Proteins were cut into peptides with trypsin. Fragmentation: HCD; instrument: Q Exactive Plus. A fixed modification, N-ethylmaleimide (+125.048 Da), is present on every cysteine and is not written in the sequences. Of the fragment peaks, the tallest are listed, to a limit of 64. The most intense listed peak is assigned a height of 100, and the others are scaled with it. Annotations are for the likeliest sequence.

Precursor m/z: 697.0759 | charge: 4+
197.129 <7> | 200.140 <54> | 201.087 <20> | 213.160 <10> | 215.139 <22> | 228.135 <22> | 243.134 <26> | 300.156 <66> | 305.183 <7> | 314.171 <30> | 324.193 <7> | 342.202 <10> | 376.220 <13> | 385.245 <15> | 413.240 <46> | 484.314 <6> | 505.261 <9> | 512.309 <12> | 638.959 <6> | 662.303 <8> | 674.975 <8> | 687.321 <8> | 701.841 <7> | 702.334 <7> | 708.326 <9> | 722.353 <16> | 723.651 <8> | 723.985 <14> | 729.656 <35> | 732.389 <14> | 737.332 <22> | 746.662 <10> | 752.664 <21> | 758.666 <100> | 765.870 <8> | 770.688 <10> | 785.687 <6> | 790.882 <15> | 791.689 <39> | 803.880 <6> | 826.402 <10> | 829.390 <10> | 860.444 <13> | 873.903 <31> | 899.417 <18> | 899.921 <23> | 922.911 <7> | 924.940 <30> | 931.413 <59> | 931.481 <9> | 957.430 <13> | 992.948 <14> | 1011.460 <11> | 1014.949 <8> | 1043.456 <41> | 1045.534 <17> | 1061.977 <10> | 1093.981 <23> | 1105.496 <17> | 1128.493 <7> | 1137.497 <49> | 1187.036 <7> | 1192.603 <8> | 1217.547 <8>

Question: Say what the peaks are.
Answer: y3 (305.183); y4 (376.220); y5 (505.261); y7 (732.389); y8 (860.444); y9 (931.481); y10 (1045.534); y11 (1192.603); y14^2 (722.353); y15^2 (790.882); y16^2 (826.402); y17^2 (899.921); y18^2 (957.430); y19^2 (1014.949); y20^2 (1043.456); y21^2 (1093.981); y21^3 (729.656); y22^2 (1137.497); y22^3 (758.666); y23^2 (1187.036); y23^3 (791.689); y24^3 (829.390); b3 (300.156); b4 (413.240); b5 (512.309); y20-CH4SO^2 (1011.460); y21-CH4SO^2 (1061.977); y22-CH4SO^2 (1105.496); y22-H2O^2 (1128.493); a4 (385.245); a5 (484.314); int NI-CO (200.140); int AE (201.087); int LV (213.160); int EL-CO (215.139); int NI (228.135); int EL (243.134); int AEL (314.171); int ELV-H2O (324.193); int ELV (342.202)

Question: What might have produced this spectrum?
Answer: VAELVSTGDDM(ox)AHGGHFNAQNIEAGTK (prob. 0.99)

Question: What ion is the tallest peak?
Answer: Identity of m/z 758.666: y22^3 - the last 22 residues (STGDDMAHGGHFNAQNIEAGTK), charge 3+.